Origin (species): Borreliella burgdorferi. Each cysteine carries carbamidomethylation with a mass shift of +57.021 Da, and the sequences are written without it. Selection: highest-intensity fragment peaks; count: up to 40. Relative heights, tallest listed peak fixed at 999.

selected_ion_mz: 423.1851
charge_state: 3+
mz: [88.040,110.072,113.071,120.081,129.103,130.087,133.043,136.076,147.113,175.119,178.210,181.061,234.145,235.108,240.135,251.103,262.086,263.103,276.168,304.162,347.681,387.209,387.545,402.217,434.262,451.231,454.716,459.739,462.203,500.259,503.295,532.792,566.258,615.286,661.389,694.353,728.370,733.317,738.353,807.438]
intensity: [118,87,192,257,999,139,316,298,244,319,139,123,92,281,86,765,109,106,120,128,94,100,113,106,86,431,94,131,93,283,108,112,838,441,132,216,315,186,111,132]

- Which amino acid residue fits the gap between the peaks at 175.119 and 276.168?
  Here the gap is 101.049, a match for threonine (T) with its residue mass of 101.048.

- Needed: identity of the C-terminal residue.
  Residue: arginine (R).

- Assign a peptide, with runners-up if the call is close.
  #1 DYNM[+15.9949]IDSHTR	firm

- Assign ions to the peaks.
  175.119 y1, 276.168 y2, 500.259 y4, 615.286 y5, 728.370 y6, 88.040 a1, 251.103 a2, 110.072 immonium H, 136.076 immonium Y